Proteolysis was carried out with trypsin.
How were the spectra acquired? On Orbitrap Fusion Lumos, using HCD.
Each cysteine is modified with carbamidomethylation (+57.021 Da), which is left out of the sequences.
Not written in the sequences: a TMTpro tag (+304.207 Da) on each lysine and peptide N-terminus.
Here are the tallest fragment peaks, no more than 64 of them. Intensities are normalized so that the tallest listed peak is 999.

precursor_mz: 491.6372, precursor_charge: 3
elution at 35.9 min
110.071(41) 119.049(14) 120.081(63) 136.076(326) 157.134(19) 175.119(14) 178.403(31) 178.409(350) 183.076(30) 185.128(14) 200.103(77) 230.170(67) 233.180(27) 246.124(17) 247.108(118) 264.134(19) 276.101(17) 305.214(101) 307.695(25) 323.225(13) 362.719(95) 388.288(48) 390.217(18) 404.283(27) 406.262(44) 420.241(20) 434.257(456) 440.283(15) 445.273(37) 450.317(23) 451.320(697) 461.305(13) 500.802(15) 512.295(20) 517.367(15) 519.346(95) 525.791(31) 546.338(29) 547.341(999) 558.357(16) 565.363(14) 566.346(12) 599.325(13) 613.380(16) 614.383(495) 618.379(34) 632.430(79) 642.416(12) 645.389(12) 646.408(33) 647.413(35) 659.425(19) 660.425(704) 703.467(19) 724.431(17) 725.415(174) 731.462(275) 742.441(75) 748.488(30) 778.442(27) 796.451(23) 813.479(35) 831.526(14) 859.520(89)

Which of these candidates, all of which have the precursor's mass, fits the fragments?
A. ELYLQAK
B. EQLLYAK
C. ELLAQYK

C. Compare the matched b and y ions: 3 for A, 2 for B and 10 for C.

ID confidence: firm
Fragment ions: immonium Y = 136.076, int. LA-CO = 157.134, int. LA = 185.128, int. AQ = 200.103, tag ion = 305.214, y2^2 = 307.695, a1 = 406.262, b1 = 434.257, y1 = 451.320, a2 = 519.346, b2 = 547.341, y2 = 614.383, a3 = 632.430, b3-H2O = 642.416, b3 = 660.425, a4 = 703.467, y3-H2O = 724.431, y3-NH3 = 725.415, b4 = 731.462, y3 = 742.441, y4-NH3 = 796.451, y4 = 813.479, a5 = 831.526, b5 = 859.520